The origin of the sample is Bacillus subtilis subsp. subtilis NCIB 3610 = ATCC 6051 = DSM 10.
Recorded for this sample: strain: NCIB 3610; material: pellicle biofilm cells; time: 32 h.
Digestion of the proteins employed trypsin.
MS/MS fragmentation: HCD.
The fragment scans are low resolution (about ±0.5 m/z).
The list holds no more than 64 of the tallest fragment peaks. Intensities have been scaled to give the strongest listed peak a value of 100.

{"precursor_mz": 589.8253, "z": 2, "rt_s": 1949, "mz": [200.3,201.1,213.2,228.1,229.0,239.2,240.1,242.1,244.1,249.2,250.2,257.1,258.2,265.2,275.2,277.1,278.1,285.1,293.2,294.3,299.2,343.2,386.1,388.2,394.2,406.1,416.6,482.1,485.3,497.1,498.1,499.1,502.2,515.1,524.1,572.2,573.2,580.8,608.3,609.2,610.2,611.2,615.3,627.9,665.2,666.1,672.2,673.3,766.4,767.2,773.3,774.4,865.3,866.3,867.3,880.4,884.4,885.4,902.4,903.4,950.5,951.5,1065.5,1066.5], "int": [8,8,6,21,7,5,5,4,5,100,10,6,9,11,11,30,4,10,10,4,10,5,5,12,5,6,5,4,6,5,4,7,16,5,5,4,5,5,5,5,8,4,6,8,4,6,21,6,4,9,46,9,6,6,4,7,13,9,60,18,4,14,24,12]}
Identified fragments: 249.2 [a2]; 257.1 [y2-H2O]; 275.2 [y2]; 277.1 [b2]; 388.2 [y3]; 406.1 [b3]; 485.3 [y4-NH3]; 502.2 [y4]; 580.8 [precursor-H2O^2+]; 615.3 [y5]; 672.2 [y6]; 673.3 [y6 iso1]; 773.3 [y7]; 774.4 [y7 iso1]; 884.4 [y8-H2O]; 902.4 [y8]; 903.4 [y8 iso1]; 1065.5 [y9]; 1066.5 [y9 iso1]
Sequences that fit: {"IYETGLNLQK": "99%"}
Modified residues: none
Formula: C53H87N13O17
Monoisotopic mass: 1177.6343 Da
Precursor mass error: +1.5 ppm
Explained intensity: 58%
Bond coverage: 8 of 9
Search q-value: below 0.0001
Taxon: Bacillus subtilis
Neutral mass: 1177.636 Da
Order not shown by the fragments: Q9-K10